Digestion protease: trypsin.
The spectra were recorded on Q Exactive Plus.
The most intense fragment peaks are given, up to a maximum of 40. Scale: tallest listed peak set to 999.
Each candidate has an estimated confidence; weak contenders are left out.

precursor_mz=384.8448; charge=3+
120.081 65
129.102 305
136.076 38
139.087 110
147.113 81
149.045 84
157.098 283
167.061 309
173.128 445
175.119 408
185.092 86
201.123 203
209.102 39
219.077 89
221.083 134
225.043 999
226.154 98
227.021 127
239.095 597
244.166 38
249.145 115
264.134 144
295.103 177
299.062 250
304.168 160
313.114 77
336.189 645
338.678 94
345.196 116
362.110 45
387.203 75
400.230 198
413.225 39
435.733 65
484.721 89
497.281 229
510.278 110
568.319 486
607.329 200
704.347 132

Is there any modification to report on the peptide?
The answer is yes: phosphorylation on S5.

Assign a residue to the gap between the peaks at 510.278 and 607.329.
It works out to 97.051, which fits proline (P) (residue mass 97.053).

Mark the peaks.
y1 +R = 175.119, y3 +TH = 413.225, y4 +P = 510.278, y5 +P = 607.329, y5^2+ = 304.168, y8^2+ +PPS[Phospho] = 484.721, b2 +SP = 185.092, y6-98^2+ = 338.678, y7-98^2+ = 387.203, y8-98^2+ = 435.733, b3-18 = 264.134, a2 = 157.098, int PPS[Phospho] = 362.110

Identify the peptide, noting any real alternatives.
SPPPS[Phospho]PPTHR
Confidence: 99%
Other possibilities: -

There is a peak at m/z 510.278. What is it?
The peak at m/z 510.278 is y4: the last 4 residues (PTHR), charge 1+.

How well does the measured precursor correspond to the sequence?
The error is +0.1 ppm relative to the theoretical m/z of 384.8448.